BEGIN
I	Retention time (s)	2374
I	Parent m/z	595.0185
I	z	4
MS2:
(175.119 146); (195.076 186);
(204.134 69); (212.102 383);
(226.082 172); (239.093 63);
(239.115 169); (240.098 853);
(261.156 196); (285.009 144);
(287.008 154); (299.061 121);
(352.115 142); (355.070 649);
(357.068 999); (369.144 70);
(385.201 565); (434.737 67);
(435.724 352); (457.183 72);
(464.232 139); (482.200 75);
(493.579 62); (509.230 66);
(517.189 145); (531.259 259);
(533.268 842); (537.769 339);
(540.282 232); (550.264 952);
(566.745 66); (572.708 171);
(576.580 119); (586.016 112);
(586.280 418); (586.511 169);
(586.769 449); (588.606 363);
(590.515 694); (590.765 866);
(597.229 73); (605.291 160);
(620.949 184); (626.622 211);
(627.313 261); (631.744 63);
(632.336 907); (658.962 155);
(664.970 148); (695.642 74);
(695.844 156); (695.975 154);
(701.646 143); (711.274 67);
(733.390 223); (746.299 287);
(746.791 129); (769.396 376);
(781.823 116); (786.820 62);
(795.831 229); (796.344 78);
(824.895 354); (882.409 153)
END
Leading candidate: QQENNN[Deamidated]GGGSHSSPNVHVGSQGGK 0.95
Modified residues: deamidation on N6; Elemental formula: C93H145N35O39; Error: +0.4 ppm; Intensity explained: 59%; Precursor neutral mass: 2376.045 Da; Residues the ladder does not order: Q1-N4, G8-S10, P14-N15, G19-Q21, G23-K24
Annotated peaks: 550.264: y18+++, 632.336: y7, 590.765: prec-NH3++++, 240.098: b2-NH3, 533.268: y6, 590.515: prec-H2O++++, 385.201: y8++, 212.102: int(PN), 769.396: y8, 588.606: y19+++, 824.895: y18++, 746.299: b15-H2O++, 627.313: y13++, 531.259: y17+++, 540.282: y11++, 795.831: b16-H2O++, 626.622: y20+++, 261.156: y3, 239.115: b2-H2O, 695.844: y14++, 882.409: y19++, 464.232: y14+++, 746.791: b15-NH3++, 482.200: b4-H2O, 597.229: b5-NH3, 369.144: b3-NH3, 204.134: y2, 434.737: y9++, 711.274: b6-H2O

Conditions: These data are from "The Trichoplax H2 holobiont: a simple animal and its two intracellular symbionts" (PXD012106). Derived from Trichoplax sp. H2. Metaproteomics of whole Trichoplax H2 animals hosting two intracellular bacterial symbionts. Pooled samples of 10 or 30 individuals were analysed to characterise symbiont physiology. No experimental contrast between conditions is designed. Conditions of this sample: material: whole animals. The protease used was trypsin. Tandem mass spectra were obtained on Q Exactive by means of HCD fragmentation.